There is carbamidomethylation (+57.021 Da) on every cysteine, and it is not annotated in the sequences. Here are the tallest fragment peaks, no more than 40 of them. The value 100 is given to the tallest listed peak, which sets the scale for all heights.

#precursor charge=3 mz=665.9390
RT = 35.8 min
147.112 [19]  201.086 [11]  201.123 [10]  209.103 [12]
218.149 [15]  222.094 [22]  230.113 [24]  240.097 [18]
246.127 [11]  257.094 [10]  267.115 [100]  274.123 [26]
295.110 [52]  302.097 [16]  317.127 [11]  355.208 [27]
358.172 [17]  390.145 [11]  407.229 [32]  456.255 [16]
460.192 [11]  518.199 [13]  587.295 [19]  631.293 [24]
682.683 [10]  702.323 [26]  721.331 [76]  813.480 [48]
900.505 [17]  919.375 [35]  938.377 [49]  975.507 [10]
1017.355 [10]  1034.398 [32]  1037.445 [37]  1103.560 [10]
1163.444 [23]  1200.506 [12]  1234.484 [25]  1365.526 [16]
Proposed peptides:
1) ICTQQMAEDGCDMTHAK (confidence 0.99)
Calculated monoisotopic mass: 1994.7955 Da; Cleavages seen: 12 of 16; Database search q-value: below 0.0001; Protein: Uncharacterized protein (PANT1444_LOCUS16662, A0A6T7T9G6); Residues: 82-98; Organism: Phaeocystis antarctica; Residues the ladder does not order: I1-C2, T3-Q5, G10-C11
Interpreted peaks:
- 147.11: y(1)
- 201.12: y(2)-NH3
- 218.15: y(2)
- 246.13: a(2)
- 274.12: b(2)
- 302.10: int EDG
- 355.21: y(3)
- 358.17: int TQQ
- 390.15: int CTQ
- 456.26: y(4)
- 460.19: y(8)^2
- 518.20: int CTQQ
- 587.30: y(5)
- 631.29: b(5)
- 702.32: y(6)
- 919.38: y(8)
- 1034.40: y(9)
- 1163.44: y(10)
- 1234.48: y(11)
- 1365.53: y(12)

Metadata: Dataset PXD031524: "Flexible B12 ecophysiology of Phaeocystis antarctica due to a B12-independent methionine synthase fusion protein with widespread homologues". The sample was obtained from Phaeocystis antarctica. Proteins were digested with trypsin. Which instrument? Q Exactive.